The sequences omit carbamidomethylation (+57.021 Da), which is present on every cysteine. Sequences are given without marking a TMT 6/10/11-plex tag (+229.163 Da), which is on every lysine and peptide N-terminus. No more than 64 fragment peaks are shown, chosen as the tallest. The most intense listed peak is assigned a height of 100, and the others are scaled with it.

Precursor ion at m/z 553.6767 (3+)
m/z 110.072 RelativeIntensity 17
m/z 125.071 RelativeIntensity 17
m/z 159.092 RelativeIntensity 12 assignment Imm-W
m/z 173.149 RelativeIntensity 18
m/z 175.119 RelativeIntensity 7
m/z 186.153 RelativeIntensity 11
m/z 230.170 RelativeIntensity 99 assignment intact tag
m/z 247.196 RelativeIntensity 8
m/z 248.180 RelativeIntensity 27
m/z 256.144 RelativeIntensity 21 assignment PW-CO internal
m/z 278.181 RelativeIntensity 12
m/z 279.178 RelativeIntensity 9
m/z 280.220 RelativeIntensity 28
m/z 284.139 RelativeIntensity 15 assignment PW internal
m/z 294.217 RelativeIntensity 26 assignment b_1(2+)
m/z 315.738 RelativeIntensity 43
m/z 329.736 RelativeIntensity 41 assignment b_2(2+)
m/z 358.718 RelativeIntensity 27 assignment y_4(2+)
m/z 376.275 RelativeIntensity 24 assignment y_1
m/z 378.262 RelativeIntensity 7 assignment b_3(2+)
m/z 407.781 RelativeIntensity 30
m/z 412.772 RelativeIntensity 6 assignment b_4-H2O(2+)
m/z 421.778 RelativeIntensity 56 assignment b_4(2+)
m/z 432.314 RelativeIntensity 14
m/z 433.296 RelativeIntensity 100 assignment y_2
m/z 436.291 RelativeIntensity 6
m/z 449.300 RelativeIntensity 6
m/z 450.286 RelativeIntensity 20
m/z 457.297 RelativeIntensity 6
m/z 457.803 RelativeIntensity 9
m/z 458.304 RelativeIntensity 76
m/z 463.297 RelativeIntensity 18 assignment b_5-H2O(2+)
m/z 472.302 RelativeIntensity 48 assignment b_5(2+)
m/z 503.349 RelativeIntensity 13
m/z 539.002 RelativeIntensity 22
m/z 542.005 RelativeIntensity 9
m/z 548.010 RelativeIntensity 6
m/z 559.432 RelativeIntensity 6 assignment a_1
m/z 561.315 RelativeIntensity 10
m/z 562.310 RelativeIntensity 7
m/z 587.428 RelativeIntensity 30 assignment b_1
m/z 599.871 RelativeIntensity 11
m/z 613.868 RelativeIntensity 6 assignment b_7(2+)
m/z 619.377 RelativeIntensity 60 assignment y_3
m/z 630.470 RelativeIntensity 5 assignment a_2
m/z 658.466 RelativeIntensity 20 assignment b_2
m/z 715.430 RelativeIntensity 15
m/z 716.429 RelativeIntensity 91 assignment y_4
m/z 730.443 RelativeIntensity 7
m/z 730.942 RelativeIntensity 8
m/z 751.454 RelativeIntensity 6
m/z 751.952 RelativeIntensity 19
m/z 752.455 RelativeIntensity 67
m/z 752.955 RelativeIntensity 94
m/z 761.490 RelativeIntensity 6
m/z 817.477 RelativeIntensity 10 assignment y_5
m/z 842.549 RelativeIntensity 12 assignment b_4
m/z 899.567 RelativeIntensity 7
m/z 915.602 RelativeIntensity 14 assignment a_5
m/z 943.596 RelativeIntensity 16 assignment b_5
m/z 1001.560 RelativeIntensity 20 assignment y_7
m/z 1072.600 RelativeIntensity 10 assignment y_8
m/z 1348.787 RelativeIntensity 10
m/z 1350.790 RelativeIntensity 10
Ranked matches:
  KAPSTPWGK, near certain, 99%
Modified residues: only the fixed ones; Precursor mass error: -2.5 ppm; Matched intensity: 54%; Backbone bonds with an ion: 8 of 8; Observed mass: 1658.008 Da; Residues whose order the peaks leave open: none

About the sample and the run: The proteins underwent trypsin digestion. Fragmentation was carried out by HCD, with Q Exactive as the instrument.